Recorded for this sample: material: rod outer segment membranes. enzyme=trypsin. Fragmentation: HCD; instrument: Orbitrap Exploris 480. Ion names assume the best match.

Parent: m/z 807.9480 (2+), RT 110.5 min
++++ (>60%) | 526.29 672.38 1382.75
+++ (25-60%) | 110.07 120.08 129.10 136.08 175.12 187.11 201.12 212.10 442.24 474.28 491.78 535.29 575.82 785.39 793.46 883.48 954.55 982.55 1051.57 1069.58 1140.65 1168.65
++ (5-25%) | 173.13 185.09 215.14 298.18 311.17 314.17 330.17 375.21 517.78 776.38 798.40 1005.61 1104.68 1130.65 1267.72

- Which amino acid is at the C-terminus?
  T, that is, threonine.

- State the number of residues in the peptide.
  Residue count: 15.

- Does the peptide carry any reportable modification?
  No modifications to list.

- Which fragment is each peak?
  - 375.21: b(3) +AFR
- 474.28: b(4) +V
- 672.38: b(6) +PT
- 883.48: b(8) +PN
- 442.24: b(8)(2+)
- 982.55: b(9) +V
- 491.78: b(9)(2+)
- 1069.58: b(10) +S
- 535.29: b(10)(2+)
- 1168.65: b(11) +V
- 1267.72: b(12) +V
- 1382.75: b(13) +D
- 215.14: y(2)-18
- 330.17: y(3)-18
- 1051.57: b(10)-18
- 526.29: b(10)-18(2+)
- 575.82: b(11)-18(2+)
- 954.55: a(9)
- 1140.65: a(11)
- 187.11: int VS
- 212.10: int PN
- 298.18: int VPT
- 311.17: int PNV
- 314.17: int VVD
- 120.08: imm F

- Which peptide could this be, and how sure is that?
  {"AFRVPTPNVSVVDLT": "99%"}

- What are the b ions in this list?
  b3, b4, b6, b8, b9, b10, b11, b12 and b13.